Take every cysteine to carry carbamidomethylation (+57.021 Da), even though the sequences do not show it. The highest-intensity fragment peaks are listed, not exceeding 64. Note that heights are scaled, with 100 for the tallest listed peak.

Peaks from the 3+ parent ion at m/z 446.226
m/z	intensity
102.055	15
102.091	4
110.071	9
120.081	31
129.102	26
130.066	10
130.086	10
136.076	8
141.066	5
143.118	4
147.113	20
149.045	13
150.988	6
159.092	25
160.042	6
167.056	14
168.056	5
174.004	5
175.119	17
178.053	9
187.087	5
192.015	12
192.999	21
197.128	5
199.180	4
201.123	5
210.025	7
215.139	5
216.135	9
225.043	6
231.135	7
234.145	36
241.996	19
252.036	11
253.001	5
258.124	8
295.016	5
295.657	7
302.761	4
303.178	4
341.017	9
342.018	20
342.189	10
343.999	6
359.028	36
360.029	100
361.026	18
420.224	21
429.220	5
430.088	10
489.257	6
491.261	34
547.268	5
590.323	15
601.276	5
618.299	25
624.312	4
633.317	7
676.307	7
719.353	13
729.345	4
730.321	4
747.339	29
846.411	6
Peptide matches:
1. ANRFEEVAWSK (0.99)
Monoisotopic mass: 1335.6571 Da
Intensity explained: 39%
Residues whose order the peaks leave open: N2-R3
Identified fragments:
y(1) +K	147.113
y(2) +S	234.145
y(3) +W	420.224
y(4) +A	491.261
y(10)^2+	633.317
b(3) +ANR	342.189
b(4) +F	489.257
b(5) +E	618.299
b(6) +E	747.339
b(7) +V	846.411
y(1)-H2O	129.102
y(1)-NH3	130.086
y(2)-H2O	216.135
y(10)-H2O^2+	624.312
b(5)-NH3	601.276
b(6)-NH3	730.321
imm E	102.055
imm F	120.081
imm W	159.092

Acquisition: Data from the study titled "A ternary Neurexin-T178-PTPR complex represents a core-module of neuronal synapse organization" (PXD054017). Species listed for the study: Mus musculus and Rattus norvegicus. The enzyme used for digestion was trypsin.